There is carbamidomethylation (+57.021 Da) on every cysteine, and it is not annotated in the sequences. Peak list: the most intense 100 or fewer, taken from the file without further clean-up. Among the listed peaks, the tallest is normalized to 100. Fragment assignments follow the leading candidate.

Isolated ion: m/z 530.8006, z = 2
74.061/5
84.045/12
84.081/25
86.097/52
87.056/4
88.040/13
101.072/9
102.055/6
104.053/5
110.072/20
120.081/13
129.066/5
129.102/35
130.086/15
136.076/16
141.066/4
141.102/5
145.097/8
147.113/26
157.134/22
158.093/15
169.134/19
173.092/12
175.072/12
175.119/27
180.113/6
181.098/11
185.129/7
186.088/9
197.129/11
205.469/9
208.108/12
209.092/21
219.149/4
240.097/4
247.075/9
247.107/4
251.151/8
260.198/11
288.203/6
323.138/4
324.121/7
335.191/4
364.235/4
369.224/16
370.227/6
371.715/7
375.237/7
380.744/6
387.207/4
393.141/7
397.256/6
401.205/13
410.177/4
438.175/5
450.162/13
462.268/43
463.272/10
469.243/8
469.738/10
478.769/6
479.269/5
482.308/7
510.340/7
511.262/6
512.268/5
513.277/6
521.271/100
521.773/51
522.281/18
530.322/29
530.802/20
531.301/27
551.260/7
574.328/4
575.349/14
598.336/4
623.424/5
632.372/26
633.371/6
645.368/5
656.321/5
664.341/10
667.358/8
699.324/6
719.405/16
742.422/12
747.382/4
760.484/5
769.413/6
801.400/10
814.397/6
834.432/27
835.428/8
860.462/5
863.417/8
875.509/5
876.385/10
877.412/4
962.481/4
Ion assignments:
y(1): 147.113
y(2): 260.198
y(3): 397.256
y(4): 510.340
y(5): 623.424
y(6): 760.484
y(6)²⁺: 380.744
y(7): 875.509
b(2): 186.088
b(4): 438.175
b(5): 551.260
b(6): 664.341
b(7): 801.400
b(7)²⁺: 401.205
y(1)-H2O: 129.102
y(1)-NH3: 130.086
a(1): 87.056
a(2): 158.093
a(4): 410.177
p²⁺: 530.802
int. HLL: 364.235
imm(K-NH3): 84.081
imm(L/I): 86.097
imm(D): 88.040
imm(H): 110.072
Top candidate: NADHLLHLK
Est. probability: 0.99
Chemical formula: C47H77N15O13
Cleavages seen: 7 of 8
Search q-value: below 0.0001
Protein's organism: Homo sapiens
Precursor neutral mass: 1059.587 Da

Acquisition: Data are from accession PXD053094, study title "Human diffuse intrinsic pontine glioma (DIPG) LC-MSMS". The sample comes from Homo sapiens. Experimental condition: material: anti-Flag immunoprecipitate from whole-cell lysate; extract: Flag affinity pull-down, SDS-PAGE gel bands. The protease used was trypsin. For these measurements the instrument was Q Exactive HF and fragmentation was done by HCD.